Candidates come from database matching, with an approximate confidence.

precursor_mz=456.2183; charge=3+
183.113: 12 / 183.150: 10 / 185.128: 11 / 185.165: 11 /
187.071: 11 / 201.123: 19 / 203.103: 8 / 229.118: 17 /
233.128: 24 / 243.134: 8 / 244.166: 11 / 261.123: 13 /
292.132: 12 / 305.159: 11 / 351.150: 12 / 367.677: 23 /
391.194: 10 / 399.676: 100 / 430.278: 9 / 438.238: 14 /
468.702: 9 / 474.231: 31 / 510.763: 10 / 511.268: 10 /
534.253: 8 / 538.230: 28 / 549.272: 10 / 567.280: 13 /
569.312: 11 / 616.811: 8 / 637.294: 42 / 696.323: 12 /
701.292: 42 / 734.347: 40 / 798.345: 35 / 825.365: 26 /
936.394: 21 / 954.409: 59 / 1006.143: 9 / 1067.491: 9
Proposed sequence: LDAIEEEEM[+31.9898]KK, probable
Formula: C56H95N13O24S
Precursor error: -0.2 ppm
Intensity explained: 28%
Bonds covered: 7 of 10
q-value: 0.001
Observed mass: 1365.633 Da
Fragment annotation:
* 954.409 = y_7
* 825.365 = y_6
* 936.394 = y_7-H2O
* 201.123 = a_2
* 229.118 = b_2
* 438.238 = y_3
* 567.280 = y_4
* 696.323 = y_5
* 549.272 = y_4-H2O
* 1067.491 = y_8
* 468.702 = y_7-H2O 2+
* 534.253 = y_8 2+

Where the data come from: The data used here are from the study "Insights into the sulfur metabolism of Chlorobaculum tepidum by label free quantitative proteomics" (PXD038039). Origin (species): Chlorobaculum tepidum TLS. Sample details: material: extracellular sulfur globules; time: 40 hours post incubation. Peptides were produced with trypsin as the protease. Fragmentation | HCD.